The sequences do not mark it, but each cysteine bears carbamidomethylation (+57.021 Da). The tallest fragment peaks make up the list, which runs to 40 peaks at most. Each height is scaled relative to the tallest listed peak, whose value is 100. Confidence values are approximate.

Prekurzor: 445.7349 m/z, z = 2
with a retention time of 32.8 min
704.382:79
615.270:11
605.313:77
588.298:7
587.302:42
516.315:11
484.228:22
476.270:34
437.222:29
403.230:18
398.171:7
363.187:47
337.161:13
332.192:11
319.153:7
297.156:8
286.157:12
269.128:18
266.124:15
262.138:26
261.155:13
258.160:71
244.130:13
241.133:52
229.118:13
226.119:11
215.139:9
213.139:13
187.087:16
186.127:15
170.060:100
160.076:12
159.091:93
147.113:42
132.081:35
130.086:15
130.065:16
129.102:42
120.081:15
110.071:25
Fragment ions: 147.113 [y1]; 262.138 [y2]; 363.187 [y3]; 476.270 [y4]; 605.313 [y5]; 704.382 [y6]; 286.157 [b2]; 129.102 [y1-H2O]; 130.086 [y1-NH3]; 244.130 [y2-H2O]; 587.302 [y5-H2O]; 258.160 [a2]; 437.222 [parent-NH3++]; 215.139 [int. LT]; 229.118 [int. VE]; 159.091 [imm(W)]
Peptide matches:
1) WVELTDK - almost certain, 99%
Elemental formula: C41H63N9O13
Precursor error: +0.8 ppm
Matched intensity: 58%
Cleavages seen: 6 of 6
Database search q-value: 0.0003
Precursor neutral mass: 889.455 Da
Further peaks fit a co-eluting peptide: HQAFMAELAANK, charge 3, m/z 444.22; its peaks: 261.155 [y2]; 266.124 [b2]; 332.192 [y3]; 337.161 [b3]; 403.230 [y4]; 484.228 [b4]; 516.315 [y5]; 615.270 [b5]

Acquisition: Species in the dataset: Homo sapiens and Mus musculus. Conditions of this sample: strain: C57BL/6; material: cerebellum; genotype: wild type; extract: whole tissue lysate (8 M urea); method: Orbitrap Exploris 480. Enzymatic digestion was performed using trypsin. Fragmentation mode: HCD.